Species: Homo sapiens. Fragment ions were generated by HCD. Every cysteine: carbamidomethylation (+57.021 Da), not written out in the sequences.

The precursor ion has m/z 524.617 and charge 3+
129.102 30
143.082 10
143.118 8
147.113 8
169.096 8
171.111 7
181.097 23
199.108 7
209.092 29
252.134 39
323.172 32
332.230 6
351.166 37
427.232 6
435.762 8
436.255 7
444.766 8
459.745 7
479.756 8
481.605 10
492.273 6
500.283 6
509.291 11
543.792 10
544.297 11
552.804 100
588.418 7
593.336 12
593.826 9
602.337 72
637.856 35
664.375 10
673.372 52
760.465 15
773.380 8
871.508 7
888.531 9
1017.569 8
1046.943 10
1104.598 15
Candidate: EPAAVSEQGDKKGKK
Confidence: 99%
Protein match: Sodium/potassium-transporting ATPase subunit alpha-1 (ATP1A1, P05023)
Neutral mass: 1570.829 Da
Order taken from the database: G9-D10, G13-K14
Explained peaks: 129.102: y1-H2O; 143.082: internal AA; 143.118: internal AV-CO; 147.113: y1; 169.096: internal PA; 171.111: internal AV; 199.108: a2; 209.092: b2-H2O; 332.230: y3; 351.166: b4-H2O; 435.762: y8-H2O^2; 436.255: y8-NH3^2; 444.766: y8^2; 481.605: y14^3; 500.283: y9-H2O^2; 509.291: y9^2; 543.792: y10-H2O^2; 544.297: y10-NH3^2; 552.804: y10^2; 588.418: y5; 593.336: y11-H2O^2; 593.826: y11-NH3^2; 602.337: y11^2; 637.856: y12^2; 664.375: y13-H2O^2; 673.372: y13^2; 760.465: y7; 871.508: y8-NH3; 888.531: y8; 1017.569: y9; 1104.598: y10